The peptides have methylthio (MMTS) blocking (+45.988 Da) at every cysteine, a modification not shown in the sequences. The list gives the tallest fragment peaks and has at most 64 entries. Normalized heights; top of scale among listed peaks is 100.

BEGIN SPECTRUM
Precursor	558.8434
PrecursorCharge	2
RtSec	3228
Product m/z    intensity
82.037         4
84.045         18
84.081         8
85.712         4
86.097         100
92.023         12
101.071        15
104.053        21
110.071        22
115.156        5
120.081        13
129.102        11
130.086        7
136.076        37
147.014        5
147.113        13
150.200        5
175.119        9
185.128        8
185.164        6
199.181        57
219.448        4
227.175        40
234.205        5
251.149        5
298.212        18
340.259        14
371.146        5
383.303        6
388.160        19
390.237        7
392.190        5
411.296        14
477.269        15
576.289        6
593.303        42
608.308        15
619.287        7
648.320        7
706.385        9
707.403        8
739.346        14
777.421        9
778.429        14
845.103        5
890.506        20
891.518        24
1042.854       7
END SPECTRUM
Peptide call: LILAIPTYGR
Confidence: 0.99
Chemical formula: C53H89N13O13 | Calculated monoisotopic mass: 1115.6703 Da | Precursor mass error: +1.8 ppm | Cleavages seen: 5 of 9 | Protein match: Chitinase-like protein Idgf2 (LOC108252441, A0A3Q0ITW7) | Protein positions: 561-570 | Taxon: Diaphorina citri | Neutral mass: 1115.672 Da | Order taken from the database: P6-G9
Peak assignments: Imm-L/I 86.097, Imm-Y 136.076, y1 175.119, internal LA 185.128, a2 199.181, b2 227.175, internal ILA 298.212, b3 340.259, a4 383.303, b4 411.296, y5 593.303, y6 706.385, y7 777.421, y8 890.506

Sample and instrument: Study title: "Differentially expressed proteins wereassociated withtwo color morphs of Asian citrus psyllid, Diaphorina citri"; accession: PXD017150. The sample originates from Diaphorina citri. enzyme=trypsin. Instrument | Q Exactive.